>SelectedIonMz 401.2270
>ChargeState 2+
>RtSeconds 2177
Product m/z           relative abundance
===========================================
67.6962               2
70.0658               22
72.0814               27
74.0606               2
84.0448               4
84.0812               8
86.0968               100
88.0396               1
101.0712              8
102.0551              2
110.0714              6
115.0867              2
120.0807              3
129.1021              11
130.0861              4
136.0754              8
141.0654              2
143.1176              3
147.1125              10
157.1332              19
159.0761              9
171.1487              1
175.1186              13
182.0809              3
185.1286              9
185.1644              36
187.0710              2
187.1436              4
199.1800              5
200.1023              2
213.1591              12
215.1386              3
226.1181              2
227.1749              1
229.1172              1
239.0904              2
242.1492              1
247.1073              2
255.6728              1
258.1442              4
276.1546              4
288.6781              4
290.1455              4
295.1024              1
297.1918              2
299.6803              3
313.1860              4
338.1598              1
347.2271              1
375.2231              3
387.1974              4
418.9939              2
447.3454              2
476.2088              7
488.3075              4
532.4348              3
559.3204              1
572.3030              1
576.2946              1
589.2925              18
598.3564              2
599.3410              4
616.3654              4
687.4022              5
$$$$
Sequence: VILGEDR, 80%; alternatively other, 20%
Annotated peaks:
72.08 immonium V
84.04 immonium E-H2O
86.10 immonium L/I
88.04 immonium D
102.06 immonium E
159.08 internal-GE-CO
175.12 y1
185.16 a2
187.07 internal-GE
199.18 internal-IL-CO
213.16 b2
227.17 internal-IL
290.15 y2
476.21 y4
589.29 y5

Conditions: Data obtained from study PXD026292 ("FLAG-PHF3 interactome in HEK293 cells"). This one is from Homo sapiens. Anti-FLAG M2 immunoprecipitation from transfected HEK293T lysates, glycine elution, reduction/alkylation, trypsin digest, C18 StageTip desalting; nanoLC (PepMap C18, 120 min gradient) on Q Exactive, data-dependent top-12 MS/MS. Sample details: strain: HEK293T; material: cells (anti-FLAG immunoprecipitate); time: 48 h after transfection. Digestion of the proteins employed trypsin. Setup: Q Exactive, HCD.